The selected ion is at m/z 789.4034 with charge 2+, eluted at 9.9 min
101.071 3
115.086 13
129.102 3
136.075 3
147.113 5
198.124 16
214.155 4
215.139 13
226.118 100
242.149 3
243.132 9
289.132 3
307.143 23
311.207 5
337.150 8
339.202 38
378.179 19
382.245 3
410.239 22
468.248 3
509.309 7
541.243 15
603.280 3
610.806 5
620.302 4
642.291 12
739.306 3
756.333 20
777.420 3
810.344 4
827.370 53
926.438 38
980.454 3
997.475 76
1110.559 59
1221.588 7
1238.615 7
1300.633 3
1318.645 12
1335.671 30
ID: LEPQIAVANTYAC[+57.0215]K
Match probability: 0.99
PTMs: carbamidomethylation on C13
Elemental formula: C69H112N18O22S
Theoretical neutral mass: 1576.7919 Da
Precursor mass error: +0.2 ppm
Explained intensity: 94%
Cleavages seen: 12 of 13
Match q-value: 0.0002
Precursor neutral mass: 1576.792 Da
Order not shown by the fragments: L1-E2
Assigned peaks: 147.113 [y1], 307.143 [y2], 378.179 [y3], 541.243 [y4], 642.291 [y5], 756.333 [y6], 827.370 [y7], 926.438 [y8], 997.475 [y9], 1110.559 [y10], 1238.615 [y11], 1335.671 [y12], 243.132 [b2], 468.248 [b4], 129.102 [y1-H2O], 289.132 [y2-H2O], 739.306 [y6-NH3], 810.344 [y7-NH3], 980.454 [y9-NH3], 1221.588 [y11-NH3], 610.806 [y11-H2O++], 1318.645 [y12-NH3], 215.139 [a2], 198.124 [int PQ-CO], 214.155 [int QI-CO], 226.118 [int PQ], 242.149 [int QI], 339.202 [int PQI], 410.239 [int PQIA], 509.309 [int PQIAV], 101.071 [immonium Q], 136.075 [immonium Y]

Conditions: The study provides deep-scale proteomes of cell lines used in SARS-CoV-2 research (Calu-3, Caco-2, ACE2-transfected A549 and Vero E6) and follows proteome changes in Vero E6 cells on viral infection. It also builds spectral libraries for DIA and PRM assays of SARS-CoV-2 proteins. Proteins were digested with trypsin. Recorded on Orbitrap Fusion Lumos.